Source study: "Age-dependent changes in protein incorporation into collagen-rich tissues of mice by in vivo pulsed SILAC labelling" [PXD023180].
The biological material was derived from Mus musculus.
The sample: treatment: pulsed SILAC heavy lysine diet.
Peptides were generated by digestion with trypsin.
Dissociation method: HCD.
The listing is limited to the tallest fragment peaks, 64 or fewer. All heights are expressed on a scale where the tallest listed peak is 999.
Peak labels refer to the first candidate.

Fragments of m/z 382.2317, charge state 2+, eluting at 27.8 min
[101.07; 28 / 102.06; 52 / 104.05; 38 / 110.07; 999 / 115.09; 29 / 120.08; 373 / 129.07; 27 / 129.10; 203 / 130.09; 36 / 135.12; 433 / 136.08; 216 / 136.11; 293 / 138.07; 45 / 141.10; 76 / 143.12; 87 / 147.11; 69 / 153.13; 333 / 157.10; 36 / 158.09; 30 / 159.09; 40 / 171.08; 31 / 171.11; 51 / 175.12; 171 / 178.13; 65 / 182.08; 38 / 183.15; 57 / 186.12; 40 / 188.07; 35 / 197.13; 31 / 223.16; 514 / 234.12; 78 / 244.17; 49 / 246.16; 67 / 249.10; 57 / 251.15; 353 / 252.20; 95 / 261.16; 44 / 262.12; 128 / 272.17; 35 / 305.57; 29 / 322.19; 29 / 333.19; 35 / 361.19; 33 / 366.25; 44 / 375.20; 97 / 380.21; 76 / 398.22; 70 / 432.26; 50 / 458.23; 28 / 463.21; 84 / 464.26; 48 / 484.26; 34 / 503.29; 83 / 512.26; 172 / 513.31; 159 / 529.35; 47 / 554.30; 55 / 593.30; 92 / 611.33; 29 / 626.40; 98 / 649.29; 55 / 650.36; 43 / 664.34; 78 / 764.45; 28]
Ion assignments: y1 +K[Label:13C(6)] (153.13); y5 (513.31); b2 +IH (251.15); b5 +GVG (464.26); b6 +F (611.33); y1-H2O (135.12); y1-NH3 (136.11); a2 (223.16); GV-CO internal (129.10); GV internal (157.10); GVGF internal (361.19); imm H (110.07); imm F (120.08)
Candidate peptides:
1. IHGVGFK[Label:13C(6)], 0.70
2. something else, 0.30